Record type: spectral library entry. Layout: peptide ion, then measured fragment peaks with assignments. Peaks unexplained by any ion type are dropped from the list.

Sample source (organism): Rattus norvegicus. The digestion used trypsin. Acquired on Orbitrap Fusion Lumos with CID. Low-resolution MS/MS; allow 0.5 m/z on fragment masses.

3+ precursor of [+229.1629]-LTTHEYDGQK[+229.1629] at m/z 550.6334
341.8 247 b_4++
376.2 297 y_1
377.2 50 y_1 isotope
406.4 999 b_5++
444.2 35 b_2
487.9 487 b_6++
504.4 110 y_2
505.3 33 y_2 isotope
527.3 41 b_3-H2O
561.3 419 y_3
562.3 120 y_3 isotope
574.0 239 b_8++
637.7 132 b_9++
676.3 357 y_4
677.3 112 y_4 isotope
682.4 197 b_4
683.3 66 b_4 isotope
811.4 72 b_5
812.4 32 b_5 isotope
839.5 250 y_5
840.5 110 y_5 isotope
968.4 69 y_6
Posterior probability: 99%